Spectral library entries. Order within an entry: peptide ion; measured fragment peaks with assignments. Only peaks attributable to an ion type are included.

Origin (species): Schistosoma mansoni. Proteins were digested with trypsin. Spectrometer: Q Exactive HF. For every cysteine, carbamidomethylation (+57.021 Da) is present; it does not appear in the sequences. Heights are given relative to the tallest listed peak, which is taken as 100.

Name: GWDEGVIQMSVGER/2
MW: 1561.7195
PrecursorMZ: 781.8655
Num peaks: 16
175.118 31 y1+
216.113 12 a2+
244.108 18 b2+
245.077 5 int(DE)
302.097 3 int(DEG)
359.135 9 b3+
361.182 19 y3+
547.282 17 y5+
644.262 3 b6+
678.322 29 y6+
806.382 63 y7+
919.465 100 y8+
1018.540 33 y9+
1075.555 63 y10+
1204.590 22 y11+
1319.631 21 y12+
Certainty: 99%

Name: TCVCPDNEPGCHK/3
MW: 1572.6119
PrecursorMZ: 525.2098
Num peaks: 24
110.071 13 Imm-H
129.102 48 y1-H2O+
130.086 3 y1-NH3+
133.042 7 Imm-C(cam)
147.113 13 y1+
185.091 3 int(PD-CO)
213.086 15 int(PD)
232.111 16 int(CV-CO)
260.105 16 int(CV)
262.085 33 b2+
266.160 7 y2-H2O+
284.171 8 y2+
315.112 7 int(PGC)
327.130 7 int(PDN)
361.154 10 b3+
373.118 5 int(CPD)
452.171 14 int(PGCH)
470.180 9 y8-NH3++
501.223 7 y4+
521.184 15 b4+
598.276 100 y5+
709.307 7 y6-H2O+
956.386 7 y8+
1053.442 35 y9+
Certainty: 99%

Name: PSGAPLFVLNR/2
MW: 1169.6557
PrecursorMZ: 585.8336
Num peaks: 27
86.097 22 Imm-L/I
120.081 13 Imm-F
157.097 11 a2+
167.081 2 b2-H2O+
175.119 10 y1+
183.148 3 int(PL-CO)
185.091 5 b2+
211.143 4 int(PL)
224.102 11 b3-H2O+
242.113 23 b3+
272.135 2 y2-NH3+
285.155 17 a4+
289.161 1 y2+
313.150 11 b4+
358.211 5 int(PLF)
402.246 3 y3+
457.281 3 int(PLFV)
501.311 5 y4+
570.366 1 int(PLFVL)
631.354 2 y5-NH3+
648.383 15 y5+
761.466 7 y6+
841.491 4 y7-NH3+
858.517 100 y7+
929.554 4 y8+
986.576 28 y9+
1073.605 42 y10+
Certainty: 99%